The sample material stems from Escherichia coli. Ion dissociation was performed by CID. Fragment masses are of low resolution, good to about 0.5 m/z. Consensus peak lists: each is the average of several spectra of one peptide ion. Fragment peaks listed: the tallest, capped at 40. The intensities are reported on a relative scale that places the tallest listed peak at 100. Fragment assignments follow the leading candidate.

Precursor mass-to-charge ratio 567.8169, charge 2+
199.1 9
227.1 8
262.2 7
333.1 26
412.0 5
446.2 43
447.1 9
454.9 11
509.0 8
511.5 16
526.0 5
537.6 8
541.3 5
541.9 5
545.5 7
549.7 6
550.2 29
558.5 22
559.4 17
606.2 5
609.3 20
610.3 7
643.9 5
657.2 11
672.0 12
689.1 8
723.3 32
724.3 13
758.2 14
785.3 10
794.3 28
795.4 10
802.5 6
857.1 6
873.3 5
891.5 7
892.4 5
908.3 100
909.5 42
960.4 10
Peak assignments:
| m/z | ion |
|---|---|
| 262.2 | y2+ +SR |
| 333.1 | y3+ +A |
| 446.2 | y4+ +I |
| 609.3 | y5+ +Y |
| 723.3 | y6+ +N |
| 794.3 | y7+ +A |
| 908.3 | y8+ +N |
| 454.9 | y8++ |
| 511.5 | y9++ +L |
| 227.1 | b2+ +IL |
| 802.5 | b7+ |
| 873.3 | b8+ +A |
| 960.4 | b9+ +S |
| 891.5 | y8-NH3+ |
| 785.3 | b7-NH3+ |
| 199.1 | a2+ |
| 558.5 | prec-H2O++ |
| 447.1 | y4+ 13C |
| 610.3 | y5+ 13C |
| 724.3 | y6+ 13C |
| 795.4 | y7+ 13C |
| 892.4 | y8-NH3+ 13C |
Likeliest peptide: ILNANYIASR
ID confidence: confident
Modified residues: none
Share of listed intensity explained: 67%
Species: Escherichia coli
Stretches of unproven order: none